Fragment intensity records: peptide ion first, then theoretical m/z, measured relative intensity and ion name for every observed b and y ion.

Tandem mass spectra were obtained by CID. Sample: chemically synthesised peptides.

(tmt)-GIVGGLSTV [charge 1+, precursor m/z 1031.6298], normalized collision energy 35
287.19 10 b1
400.28 350 b2
499.34 500 b3
556.37 280 b4
613.39 609 b5
632.36 30 y7
726.47 999 b6
745.45 10 y8
813.50 859 b7
914.55 629 b8

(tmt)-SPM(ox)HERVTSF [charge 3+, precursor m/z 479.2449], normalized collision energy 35
166.09 285 y1
253.12 190 y2
317.20 190 b1
349.68 238 b4(2+)
414.26 238 b2
438.22 238 y7(2+)
453.23 48 y4
492.25 95 b6(2+)
541.78 238 b7(2+)
560.27 143 y9(2+)
561.29 190 b3
592.31 380 b8(2+)
609.34 238 y5
635.82 999 b9(2+)
738.38 238 y6
875.44 95 y7

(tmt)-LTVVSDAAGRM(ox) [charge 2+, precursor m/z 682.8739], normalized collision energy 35
343.25 160 b1
362.16 10 y7(2+)
379.18 10 y3
444.30 110 b2
450.21 10 y4
521.25 529 y5
543.37 170 b3
600.35 290 b10(2+)
636.28 30 y6
642.44 310 b4
723.31 70 y7
729.47 50 b5
822.38 100 y8
844.50 999 b6
915.53 80 b7
921.45 60 y9
986.57 100 b8
1022.49 170 y10
1043.59 40 b9

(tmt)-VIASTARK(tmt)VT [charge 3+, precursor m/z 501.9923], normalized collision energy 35
329.24 214 b1
402.27 71 y5(2+)
442.32 250 b2
452.79 999 y6(2+)
464.79 250 b7(2+)
513.36 250 b3
531.83 214 y8(2+)
576.39 250 y3
588.37 785 y9(2+)
600.39 250 b4
643.42 285 b8(2+)
701.44 143 b5
772.48 71 b6

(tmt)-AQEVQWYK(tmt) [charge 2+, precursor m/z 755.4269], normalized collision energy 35
301.21 270 b1
376.28 509 y1
429.27 350 b2
539.34 849 y2
541.30 60 y6(2+)
558.31 999 b3
605.33 10 y7(2+)
657.38 639 b4
725.42 679 y3
785.44 629 b5
853.48 579 y4
952.55 529 y5
971.51 420 b6
1081.59 250 y6
1134.58 320 b7
1209.65 180 y7

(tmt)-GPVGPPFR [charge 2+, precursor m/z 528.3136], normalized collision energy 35
175.12 270 y1
287.19 260 b1
322.19 20 y2
336.70 10 y6(2+)
384.24 50 b2
385.22 60 y7(2+)
419.24 40 y3
483.31 460 b3
516.29 260 y4
540.33 999 b4
573.31 220 y5
637.39 140 b5
672.38 110 y6
734.44 10 b6
769.44 390 y7
881.51 430 b7

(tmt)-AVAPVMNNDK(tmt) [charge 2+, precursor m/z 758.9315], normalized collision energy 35
301.21 320 b1
376.28 539 y1
400.28 529 b2
471.31 579 b3
475.25 20 y6(2+)
491.30 50 y2
523.78 60 y7(2+)
559.30 20 y8(2+)
568.37 30 b4
605.35 70 y3
667.43 140 b5
719.39 160 y4
798.47 70 b6
850.43 210 y5
912.52 50 b7
949.50 50 y6
1026.56 50 b8
1046.55 999 y7
1117.59 420 y8
1141.59 470 b9
1216.66 160 y9

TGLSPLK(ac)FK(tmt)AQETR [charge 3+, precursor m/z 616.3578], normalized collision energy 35
272.16 30 b3
276.17 30 y2
359.19 60 b4
405.21 30 y3
443.76 10 b8(2+)
481.29 40 y6(2+)
533.27 20 y4
554.82 100 y7(2+)
569.33 20 b6
604.30 90 y5
639.87 80 y8(2+)
657.90 20 b10(2+)
696.41 40 y9(2+)
721.93 40 b11(2+)
739.43 30 b7
744.94 999 y10(2+)
786.45 40 b12(2+)
788.46 410 y11(2+)
836.98 30 b13(2+)
845.00 140 y12(2+)
873.51 30 y13(2+)